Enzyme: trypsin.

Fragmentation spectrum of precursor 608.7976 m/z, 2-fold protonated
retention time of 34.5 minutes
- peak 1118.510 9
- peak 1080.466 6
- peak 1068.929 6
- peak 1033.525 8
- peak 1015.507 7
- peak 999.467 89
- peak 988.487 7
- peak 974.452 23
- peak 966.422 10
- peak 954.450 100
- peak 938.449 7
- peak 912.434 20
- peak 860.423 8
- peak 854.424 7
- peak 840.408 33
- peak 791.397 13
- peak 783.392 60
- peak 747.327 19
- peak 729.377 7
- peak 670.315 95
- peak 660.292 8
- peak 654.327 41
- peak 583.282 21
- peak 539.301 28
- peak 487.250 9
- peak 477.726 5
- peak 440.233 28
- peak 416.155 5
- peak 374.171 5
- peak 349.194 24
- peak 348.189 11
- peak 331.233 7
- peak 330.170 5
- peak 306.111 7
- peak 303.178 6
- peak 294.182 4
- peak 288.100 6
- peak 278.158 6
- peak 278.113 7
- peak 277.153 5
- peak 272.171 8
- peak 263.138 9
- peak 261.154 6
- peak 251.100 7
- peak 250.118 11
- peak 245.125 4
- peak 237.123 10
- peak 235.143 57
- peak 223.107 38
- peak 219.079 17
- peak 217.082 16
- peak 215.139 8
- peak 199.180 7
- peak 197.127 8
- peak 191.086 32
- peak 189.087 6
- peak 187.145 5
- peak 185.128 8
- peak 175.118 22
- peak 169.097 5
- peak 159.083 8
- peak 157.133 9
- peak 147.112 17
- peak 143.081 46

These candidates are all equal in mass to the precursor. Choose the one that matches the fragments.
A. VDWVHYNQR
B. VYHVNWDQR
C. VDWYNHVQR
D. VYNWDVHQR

Answer: D

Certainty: high, 99%
Peak identities:
175.118 → y1
303.178 → y2
440.233 → y3
539.301 → y4
654.327 → y5
840.408 → y6
954.450 → y7
477.726 → y7++
263.138 → b2
245.125 → b2-H2O
235.143 → a2
416.155 → int(NWD)